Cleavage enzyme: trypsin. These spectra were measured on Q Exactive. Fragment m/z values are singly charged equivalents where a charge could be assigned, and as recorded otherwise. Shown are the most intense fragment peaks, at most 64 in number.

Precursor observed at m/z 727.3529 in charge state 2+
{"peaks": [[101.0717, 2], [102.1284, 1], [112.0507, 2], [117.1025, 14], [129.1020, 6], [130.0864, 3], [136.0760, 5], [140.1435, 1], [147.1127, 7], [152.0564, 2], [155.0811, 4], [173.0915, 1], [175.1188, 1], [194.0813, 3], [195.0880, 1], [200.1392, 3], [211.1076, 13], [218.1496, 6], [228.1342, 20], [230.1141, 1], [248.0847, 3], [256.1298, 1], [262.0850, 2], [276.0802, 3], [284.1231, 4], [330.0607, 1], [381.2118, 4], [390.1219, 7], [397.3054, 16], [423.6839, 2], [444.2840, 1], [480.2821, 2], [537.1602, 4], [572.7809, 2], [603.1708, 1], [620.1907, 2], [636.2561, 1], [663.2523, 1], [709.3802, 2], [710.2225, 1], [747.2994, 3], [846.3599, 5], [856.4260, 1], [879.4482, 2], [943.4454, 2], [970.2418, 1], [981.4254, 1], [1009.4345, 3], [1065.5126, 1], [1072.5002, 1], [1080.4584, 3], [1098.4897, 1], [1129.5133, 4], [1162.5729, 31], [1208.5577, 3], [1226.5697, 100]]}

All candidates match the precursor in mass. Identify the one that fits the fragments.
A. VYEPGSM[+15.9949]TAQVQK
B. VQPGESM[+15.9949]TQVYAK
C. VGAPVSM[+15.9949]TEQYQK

Answer B: VQPGESM[+15.9949]TQVYAK. Matched b and y fragment ions: 2 for A, 12 for B and 4 for C.

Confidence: near certain
Identified fragments: y1 147.1127 | y2 218.1496 | y3 381.2118 | y4 480.2821 | y6 709.3802 | y7 856.4260 | y8 943.4454 | y9 1072.5002 | y10 1129.5133 | y11 1226.5697 | b2 228.1342 | b8 846.3599 | y1-H2O 129.1020 | y1-NH3 130.0864 | y10-CH4SO 1065.5126 | y11-CH4SO 1162.5729 | y11-H2O 1208.5577 | b2-NH3 211.1076 | a2 200.1392 | int PG 155.0811 | int TQ 230.1141 | int PGE 284.1231 | Q immonium 101.0717 | Y immonium 136.0760